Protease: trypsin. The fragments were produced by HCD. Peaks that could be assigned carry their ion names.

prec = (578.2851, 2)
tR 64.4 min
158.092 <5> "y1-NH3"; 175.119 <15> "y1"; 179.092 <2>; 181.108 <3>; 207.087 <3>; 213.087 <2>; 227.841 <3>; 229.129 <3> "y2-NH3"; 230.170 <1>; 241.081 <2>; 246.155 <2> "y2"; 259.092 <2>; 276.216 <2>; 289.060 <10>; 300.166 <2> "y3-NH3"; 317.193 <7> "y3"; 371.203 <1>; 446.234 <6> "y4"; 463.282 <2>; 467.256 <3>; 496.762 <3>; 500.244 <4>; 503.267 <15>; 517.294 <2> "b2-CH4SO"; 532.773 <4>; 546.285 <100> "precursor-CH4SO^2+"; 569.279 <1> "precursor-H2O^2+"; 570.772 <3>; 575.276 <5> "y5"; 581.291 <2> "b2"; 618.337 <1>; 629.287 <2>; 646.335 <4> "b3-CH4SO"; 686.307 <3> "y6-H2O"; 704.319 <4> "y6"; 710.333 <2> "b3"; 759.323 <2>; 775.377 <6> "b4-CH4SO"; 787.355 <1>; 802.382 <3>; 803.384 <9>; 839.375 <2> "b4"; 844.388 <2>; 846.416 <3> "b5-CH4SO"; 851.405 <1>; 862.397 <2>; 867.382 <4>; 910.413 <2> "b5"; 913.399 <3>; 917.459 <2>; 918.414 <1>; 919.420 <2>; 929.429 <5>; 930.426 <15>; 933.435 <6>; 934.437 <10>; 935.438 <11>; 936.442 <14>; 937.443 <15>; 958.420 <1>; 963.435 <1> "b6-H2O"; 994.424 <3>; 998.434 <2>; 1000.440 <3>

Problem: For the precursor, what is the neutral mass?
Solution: The m/z less the proton mass (1.00728), all multiplied by 2, is 1154.556 Da.

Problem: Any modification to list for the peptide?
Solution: Yes, a TMTpro tag on the N-terminus and oxidation on M1.

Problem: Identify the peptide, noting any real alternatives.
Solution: [+304.2071]-M[+15.9949]EEEAAR (99%)

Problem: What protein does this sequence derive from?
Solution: GRB10-interacting GYF protein 2 (GIGYF2, Q6Y7W6), residues 868 to 874.

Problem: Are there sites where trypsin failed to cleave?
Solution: None present.

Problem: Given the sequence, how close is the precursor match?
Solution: Expected m/z 578.2854; deviation -0.5 ppm.